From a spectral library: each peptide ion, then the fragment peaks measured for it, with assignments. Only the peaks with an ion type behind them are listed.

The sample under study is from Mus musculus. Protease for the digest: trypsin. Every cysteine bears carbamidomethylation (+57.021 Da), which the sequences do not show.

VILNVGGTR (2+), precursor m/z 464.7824
158.092 5 y1-NH3
175.119 20 y1
185.165 74 a2
200.139 4 int LN-CO
213.160 34 b2
228.134 10 int LN
276.169 3 y2
333.188 5 y3
373.183 3 y4-NH3
390.209 29 y4
489.277 17 y5
586.289 5 y6-NH3
603.320 44 y6
699.380 5 y7-NH3
716.404 100 y7
829.489 10 y8
Reliability: 0.95
Runners-up: IVINVGGTR 0.05

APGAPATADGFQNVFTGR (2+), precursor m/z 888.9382
120.081 26 immonium F
141.102 38 a2
169.097 30 b2
175.119 32 y1
226.118 100 b3
269.161 56 a4
297.155 89 b4
323.171 10 int PGAP
333.187 11 y3
480.257 26 y4
693.368 10 y6
731.853 11 y14-H2O^2+
732.359 12 y14-H2O^2+ 13C
740.863 30 y14^2+
741.362 34 y14^2+ 13C
821.422 9 y7
853.415 10 y17^2+
853.919 17 y17^2+ 13C
1025.515 54 y9
1140.542 31 y10
1211.576 22 y11
1312.626 28 y12
1383.673 16 y13
1480.719 79 y14
1608.780 11 y16
Reliability: 0.99

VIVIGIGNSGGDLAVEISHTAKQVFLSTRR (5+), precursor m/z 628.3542
120.081 20 immonium F
143.118 38 int IG-CO
171.113 17 int IG
172.072 8 int GN
175.119 11 y1
185.165 100 a2
201.123 7 int IS
202.081 4 int NS
213.160 82 b2
229.117 6 int DL
259.102 4 int GNS
270.181 20 int VIG
300.154 6 int DLA
312.228 25 b3
317.108 6 int SGGD
383.265 9 int IVIG
425.312 4 b4
482.336 12 b5
510.955 6 y13^3+
548.646 6 y14^3+
591.661 17 y15^3+
624.687 29 y16^3+
648.365 33 y17^3+
653.882 9 y11^2+
686.059 11 y18^3+
686.393 15 y18^3+ 13C
722.412 13 y12^2+
724.397 5 y19^3+
724.733 10 y19^3+ 13C
743.410 13 y20^3+
762.419 21 y21^3+
765.928 37 y13^2+
791.429 18 y22^3+
822.470 31 y14^2+
848.453 8 y24^3+
848.784 16 y24^3+ 13C
878.483 5 y15-NH3^2+
886.990 56 y15^2+
936.525 49 y16^2+
972.045 40 y17^2+
1028.589 10 y18^2+
1114.612 5 y20^2+
1143.123 8 y21^2+
1186.634 4 y22^2+
Reliability: 0.99